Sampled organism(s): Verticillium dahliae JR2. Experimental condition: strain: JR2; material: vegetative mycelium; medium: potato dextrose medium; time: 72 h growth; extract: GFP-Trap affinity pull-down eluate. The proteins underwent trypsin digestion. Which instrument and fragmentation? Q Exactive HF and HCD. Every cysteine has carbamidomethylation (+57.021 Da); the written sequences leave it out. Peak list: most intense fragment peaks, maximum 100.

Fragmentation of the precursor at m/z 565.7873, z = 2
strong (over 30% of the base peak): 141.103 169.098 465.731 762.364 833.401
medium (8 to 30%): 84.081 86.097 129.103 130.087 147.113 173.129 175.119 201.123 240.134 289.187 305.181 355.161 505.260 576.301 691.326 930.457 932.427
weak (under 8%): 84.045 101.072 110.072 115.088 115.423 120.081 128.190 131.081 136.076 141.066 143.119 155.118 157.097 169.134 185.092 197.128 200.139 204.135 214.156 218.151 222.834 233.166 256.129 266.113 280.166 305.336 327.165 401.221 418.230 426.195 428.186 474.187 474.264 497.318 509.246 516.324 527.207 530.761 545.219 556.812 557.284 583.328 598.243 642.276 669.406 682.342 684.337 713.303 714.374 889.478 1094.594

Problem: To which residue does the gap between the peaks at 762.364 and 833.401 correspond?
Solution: The gap amounts to 71.037; the matching residue is alanine (A) at residue mass 71.037.

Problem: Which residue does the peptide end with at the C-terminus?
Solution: Lysine, K.

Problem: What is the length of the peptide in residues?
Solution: 12 amino acid residues.

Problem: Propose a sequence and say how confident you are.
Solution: LSPAADASEAAK (99%)

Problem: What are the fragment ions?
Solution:
y10++	465.73
y8+	762.36
y9+	833.40
PA internal	169.10
PA-CO internal	141.10
immonium L/I	86.10
y1-H2O+	129.10
a2+	173.13
y10+	930.46
y7+	691.33
y6+	576.30
y1+	147.11
PAA internal	240.13
immonium K-NH3	84.08
b2+	201.12
PAAD internal	355.16
y1-NH3+	130.09
y3+	289.19
y5+	505.26
y2+	218.15
SP internal	185.09
SPA internal	256.13
y2-H2O+	200.14
SP-CO internal	157.10
PAADA internal	426.20
y11++	509.25
immonium E-H2O	84.05
b3-H2O+	280.17
SPAA internal	327.17
y4+	418.23

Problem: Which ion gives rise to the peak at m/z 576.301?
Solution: The ion y6+ gives the peak at m/z 576.301; it corresponds to the last 6 residues (ASEAAK), charge 1+.

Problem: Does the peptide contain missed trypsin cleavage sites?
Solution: Count: 0.

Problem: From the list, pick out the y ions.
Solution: y1, y2, y3, y4, y5, y6, y7, y8, y9, y10 and y11.

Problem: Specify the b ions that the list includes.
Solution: b2.